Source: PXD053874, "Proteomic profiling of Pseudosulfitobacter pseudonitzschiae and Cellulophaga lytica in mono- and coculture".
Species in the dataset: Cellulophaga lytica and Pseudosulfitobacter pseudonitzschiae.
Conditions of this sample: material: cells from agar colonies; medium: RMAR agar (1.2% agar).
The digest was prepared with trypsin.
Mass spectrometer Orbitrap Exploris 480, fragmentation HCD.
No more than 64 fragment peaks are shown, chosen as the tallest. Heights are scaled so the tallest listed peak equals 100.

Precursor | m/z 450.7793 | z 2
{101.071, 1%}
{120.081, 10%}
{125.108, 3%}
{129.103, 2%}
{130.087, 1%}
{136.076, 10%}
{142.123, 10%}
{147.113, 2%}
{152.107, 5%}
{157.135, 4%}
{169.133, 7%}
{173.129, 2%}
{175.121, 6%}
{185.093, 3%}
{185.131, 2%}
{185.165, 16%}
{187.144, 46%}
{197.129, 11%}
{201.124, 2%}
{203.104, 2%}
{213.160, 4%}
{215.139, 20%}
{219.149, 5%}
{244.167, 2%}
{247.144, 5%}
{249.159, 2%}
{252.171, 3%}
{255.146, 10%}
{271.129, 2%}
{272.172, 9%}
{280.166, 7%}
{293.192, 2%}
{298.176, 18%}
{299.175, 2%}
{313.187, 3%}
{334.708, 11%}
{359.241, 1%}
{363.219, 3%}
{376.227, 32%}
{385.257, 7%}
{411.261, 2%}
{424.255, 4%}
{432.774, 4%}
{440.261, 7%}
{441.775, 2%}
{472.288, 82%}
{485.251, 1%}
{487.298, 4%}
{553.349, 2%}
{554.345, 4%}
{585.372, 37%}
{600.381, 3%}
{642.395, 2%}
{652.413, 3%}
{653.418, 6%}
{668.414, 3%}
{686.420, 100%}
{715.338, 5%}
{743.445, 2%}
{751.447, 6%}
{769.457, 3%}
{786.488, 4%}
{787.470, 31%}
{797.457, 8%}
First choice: LTTISLPR, probability 0.99
Formula: C40H73N11O12 | Precursor error: +0.0 ppm | Matched intensity: 66% | Order taken from the database: none
Peak assignments:
{101.071, 1%} <unknown>
{120.081, 10%} <unknown>
{125.108, 3%} <unknown>
{129.103, 2%} <unknown>
{130.087, 1%} <unknown>
{136.076, 10%} <unknown>
{142.123, 10%} <unknown>
{147.113, 2%} <unknown>
{152.107, 5%} <unknown>
{157.135, 4%} <unknown>
{169.133, 7%} <unknown>
{173.129, 2%} <int. IS-CO>
{175.121, 6%} <y1>
{185.093, 3%} <int. TT-H2O>
{185.131, 2%} <unknown>
{185.165, 16%} <unknown>
{187.144, 46%} <a2>
{197.129, 11%} <b2-H2O>
{201.124, 2%} <int. IS>
{203.104, 2%} <int. TT>
{213.160, 4%} <unknown>
{215.139, 20%} <b2>
{219.149, 5%} <unknown>
{244.167, 2%} <unknown>
{247.144, 5%} <unknown>
{249.159, 2%} <unknown>
{252.171, 3%} <unknown>
{255.146, 10%} <y2-NH3>
{271.129, 2%} <unknown>
{272.172, 9%} <y2>
{280.166, 7%} <unknown>
{293.192, 2%} <y5(2+)>
{298.176, 18%} <b3-H2O>
{299.175, 2%} <unknown>
{313.187, 3%} <unknown>
{334.708, 11%} <y6-H2O(2+)>
{359.241, 1%} <unknown>
{363.219, 3%} <unknown>
{376.227, 32%} <unknown>
{385.257, 7%} <y3>
{411.261, 2%} <b4-H2O>
{424.255, 4%} <unknown>
{432.774, 4%} <unknown>
{440.261, 7%} <unknown>
{441.775, 2%} <p-H2O(2+)>
{472.288, 82%} <y4>
{485.251, 1%} <unknown>
{487.298, 4%} <unknown>
{553.349, 2%} <unknown>
{554.345, 4%} <unknown>
{585.372, 37%} <y5>
{600.381, 3%} <unknown>
{642.395, 2%} <unknown>
{652.413, 3%} <unknown>
{653.418, 6%} <unknown>
{668.414, 3%} <y6-H2O>
{686.420, 100%} <y6>
{715.338, 5%} <unknown>
{743.445, 2%} <unknown>
{751.447, 6%} <unknown>
{769.457, 3%} <y7-H2O>
{786.488, 4%} <unknown>
{787.470, 31%} <y7>
{797.457, 8%} <unknown>